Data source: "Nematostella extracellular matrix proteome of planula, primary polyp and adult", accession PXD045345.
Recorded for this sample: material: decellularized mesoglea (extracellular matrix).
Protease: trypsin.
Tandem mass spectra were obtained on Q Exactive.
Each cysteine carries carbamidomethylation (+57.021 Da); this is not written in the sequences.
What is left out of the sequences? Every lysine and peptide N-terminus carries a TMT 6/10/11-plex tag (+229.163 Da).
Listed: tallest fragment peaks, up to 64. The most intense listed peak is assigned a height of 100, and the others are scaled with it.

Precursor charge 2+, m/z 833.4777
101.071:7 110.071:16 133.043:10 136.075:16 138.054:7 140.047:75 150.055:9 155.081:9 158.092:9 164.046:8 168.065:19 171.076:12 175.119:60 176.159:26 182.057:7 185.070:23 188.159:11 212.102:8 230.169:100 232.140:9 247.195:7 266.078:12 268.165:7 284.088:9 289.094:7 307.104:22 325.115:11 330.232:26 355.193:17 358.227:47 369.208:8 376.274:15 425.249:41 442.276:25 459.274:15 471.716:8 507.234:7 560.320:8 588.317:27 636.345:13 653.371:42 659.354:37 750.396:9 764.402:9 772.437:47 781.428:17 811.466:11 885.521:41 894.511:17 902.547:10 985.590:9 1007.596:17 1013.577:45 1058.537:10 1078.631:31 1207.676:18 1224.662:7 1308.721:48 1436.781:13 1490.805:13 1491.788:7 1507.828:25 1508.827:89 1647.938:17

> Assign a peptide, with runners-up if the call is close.
#1 QTEALLQPNPGIR (confidence 0.99)

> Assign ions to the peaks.
ion	m/z
imm(Q)	101.07
internal PG	155.08
y1-NH3	158.09
y1	175.12
internal PN	212.10
tag ion	230.17
internal PGI	268.17
a1	330.23
b1	358.23
y4-NH3	425.25
y4	442.28
b2	459.27
a3	560.32
b3	588.32
y6-NH3	636.35
y6	653.37
b4	659.35
y7-NH3	764.40
b5	772.44
y7	781.43
b6	885.52
y8	894.51
a7	985.59
y9	1007.60
b7	1013.58
y10	1078.63
y11	1207.68
b9	1224.66
y12	1308.72

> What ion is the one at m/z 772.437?
m/z 772.437 is b5: the first 5 residues (QTEAL), charge 1+.